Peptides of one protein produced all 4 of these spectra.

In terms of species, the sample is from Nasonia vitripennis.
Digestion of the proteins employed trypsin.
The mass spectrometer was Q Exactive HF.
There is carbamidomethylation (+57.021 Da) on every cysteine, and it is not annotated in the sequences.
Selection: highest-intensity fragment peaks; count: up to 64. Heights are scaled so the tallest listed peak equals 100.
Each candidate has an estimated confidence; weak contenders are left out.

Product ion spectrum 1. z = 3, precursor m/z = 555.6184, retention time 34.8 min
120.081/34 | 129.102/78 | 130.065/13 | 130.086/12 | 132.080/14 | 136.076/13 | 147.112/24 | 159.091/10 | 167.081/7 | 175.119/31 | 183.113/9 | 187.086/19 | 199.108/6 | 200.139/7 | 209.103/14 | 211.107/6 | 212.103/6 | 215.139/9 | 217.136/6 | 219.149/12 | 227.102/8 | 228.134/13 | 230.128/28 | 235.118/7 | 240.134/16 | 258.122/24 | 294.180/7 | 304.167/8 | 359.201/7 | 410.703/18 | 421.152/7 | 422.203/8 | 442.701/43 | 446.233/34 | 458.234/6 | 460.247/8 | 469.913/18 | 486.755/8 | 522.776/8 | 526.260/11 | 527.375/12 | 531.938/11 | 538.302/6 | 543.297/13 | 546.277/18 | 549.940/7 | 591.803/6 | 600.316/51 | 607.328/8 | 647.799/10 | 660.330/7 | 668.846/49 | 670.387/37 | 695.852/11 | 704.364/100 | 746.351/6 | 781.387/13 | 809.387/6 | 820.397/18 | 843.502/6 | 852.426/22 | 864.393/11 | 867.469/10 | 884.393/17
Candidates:
#1 AWAHNIIHDRFER 0.99
Peak labels: 704.364 y11(2+), 600.316 y9(2+), 668.846 y10(2+), 446.233 y10(3+), 120.081 immonium F, 175.119 y1, 230.128 a2, 258.122 b2, 469.913 y11(3+), 543.297 y8(2+), 531.938 y12(3+), 695.852 y11-NH3(2+), 159.091 immonium W, 486.755 y7(2+), 304.167 y2, 607.328 y4, 660.330 y10-NH3(2+), 549.940 precursor-NH3(3+), 591.803 y9-NH3(2+)

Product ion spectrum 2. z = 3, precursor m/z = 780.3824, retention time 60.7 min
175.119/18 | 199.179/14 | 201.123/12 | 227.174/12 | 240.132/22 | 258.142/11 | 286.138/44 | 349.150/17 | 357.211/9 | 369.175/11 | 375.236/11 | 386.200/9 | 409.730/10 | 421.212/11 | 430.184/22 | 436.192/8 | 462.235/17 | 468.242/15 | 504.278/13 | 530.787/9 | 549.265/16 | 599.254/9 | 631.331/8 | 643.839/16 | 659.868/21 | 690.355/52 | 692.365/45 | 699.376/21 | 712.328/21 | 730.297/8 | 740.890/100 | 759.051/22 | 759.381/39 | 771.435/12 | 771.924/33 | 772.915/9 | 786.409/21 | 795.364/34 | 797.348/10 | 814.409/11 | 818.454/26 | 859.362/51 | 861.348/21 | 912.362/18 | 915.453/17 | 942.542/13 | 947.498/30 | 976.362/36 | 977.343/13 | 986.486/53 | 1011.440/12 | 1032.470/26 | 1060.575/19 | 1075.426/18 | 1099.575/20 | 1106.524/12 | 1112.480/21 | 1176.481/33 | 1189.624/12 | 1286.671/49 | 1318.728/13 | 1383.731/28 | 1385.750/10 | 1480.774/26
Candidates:
#1 KEQYYM[Oxidation]PPPELEKWESIR 0.99
Peak labels: 740.890 y12(2+), 690.355 y5, 859.362 b6, 1286.671 y10, 692.365 y11(2+), 759.381 precursor-CH4SO(3+) isotope, 795.364 b6-CH4SO, 947.498 y7, 1383.731 y11, 1480.774 y12, 818.454 y6, 430.184 b6(2+), 759.051 precursor-CH4SO(3+), 240.132 b2-H2O, 712.328 b5, 1060.575 y8, 175.119 y1, 643.839 y10(2+), 549.265 b4, 504.278 y4, 1189.624 y9, 201.123 int SI, 369.175 b3-NH3, 258.142 b2, 375.236 y3, 814.409 y13(2+), 409.730 y6(2+), 386.200 b3, 530.787 y8(2+)

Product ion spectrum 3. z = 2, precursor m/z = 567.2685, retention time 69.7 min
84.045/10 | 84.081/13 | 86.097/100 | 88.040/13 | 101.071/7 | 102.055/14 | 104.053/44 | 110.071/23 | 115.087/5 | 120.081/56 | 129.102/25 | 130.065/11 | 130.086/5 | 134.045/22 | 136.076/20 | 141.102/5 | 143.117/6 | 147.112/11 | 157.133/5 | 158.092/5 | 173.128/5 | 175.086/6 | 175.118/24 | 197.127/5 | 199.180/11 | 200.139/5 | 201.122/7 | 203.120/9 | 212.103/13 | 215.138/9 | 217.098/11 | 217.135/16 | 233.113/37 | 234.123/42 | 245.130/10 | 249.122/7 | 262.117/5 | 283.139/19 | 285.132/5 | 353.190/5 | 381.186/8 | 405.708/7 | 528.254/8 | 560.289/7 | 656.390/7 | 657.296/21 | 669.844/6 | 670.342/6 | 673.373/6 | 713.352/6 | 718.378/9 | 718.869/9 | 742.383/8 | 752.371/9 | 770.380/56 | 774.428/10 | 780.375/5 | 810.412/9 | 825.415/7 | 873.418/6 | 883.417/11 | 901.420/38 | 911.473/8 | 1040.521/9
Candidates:
#1 GSVHFELMVD 0.99
Peak labels: 86.097 immonium L/I, 120.081 immonium F, 770.380 b7, 104.053 immonium M, 901.420 b8, 233.113 y2, 110.071 immonium H, 134.045 y1, 657.296 b6, 217.135 int LM-CO, 102.055 immonium E, 88.040 immonium D, 883.417 b8-H2O, 245.130 int LM, 84.045 immonium E-H2O, 752.371 b7-H2O, 742.383 a7, 381.186 b4, 528.254 b5, 353.190 a4, 285.132 int HF

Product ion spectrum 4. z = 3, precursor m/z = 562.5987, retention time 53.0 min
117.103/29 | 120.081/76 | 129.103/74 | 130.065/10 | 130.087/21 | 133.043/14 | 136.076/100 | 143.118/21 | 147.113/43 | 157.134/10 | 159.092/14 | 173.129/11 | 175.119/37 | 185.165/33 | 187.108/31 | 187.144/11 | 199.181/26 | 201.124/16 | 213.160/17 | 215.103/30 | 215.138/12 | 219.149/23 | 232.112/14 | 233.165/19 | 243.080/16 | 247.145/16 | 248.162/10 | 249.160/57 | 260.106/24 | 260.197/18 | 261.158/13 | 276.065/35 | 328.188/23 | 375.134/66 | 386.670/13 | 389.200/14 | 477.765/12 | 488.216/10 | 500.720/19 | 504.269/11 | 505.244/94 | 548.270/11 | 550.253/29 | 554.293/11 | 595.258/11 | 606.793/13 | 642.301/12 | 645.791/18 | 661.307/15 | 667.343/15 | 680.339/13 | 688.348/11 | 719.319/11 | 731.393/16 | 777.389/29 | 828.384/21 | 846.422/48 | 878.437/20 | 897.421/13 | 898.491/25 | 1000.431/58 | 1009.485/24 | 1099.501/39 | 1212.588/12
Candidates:
#1 VCDVIVGDWHPCTK 0.99
Peak labels: 505.244 y4, 129.103 y1-H2O, 375.134 b3, 1000.431 y8, 147.113 y1, 1099.501 y9, 550.253 y9(2+), 260.106 b2, 328.188 int DVI, 828.384 y6, 130.087 y1-NH3, 500.720 y8(2+), 159.092 immonium W, 133.043 immonium C(cam), 232.112 a2, 606.793 y10(2+), 1212.588 y10, 642.301 y5, 488.216 y4-NH3, 248.162 y2

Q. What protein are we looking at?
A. Sodium/potassium-transporting ATPase subunit beta-2 (100120521, A0A7M7G561).

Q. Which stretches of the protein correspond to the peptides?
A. KEQYYMPPPELEKWESIR (5-22), VCDVIVGDWHPCTK (157-170), AWAHNIIHDRFER (290-302), GSVHFELMVD (304-313).

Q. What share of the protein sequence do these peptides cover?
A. Residue count: 55 covered of 313 total (18%).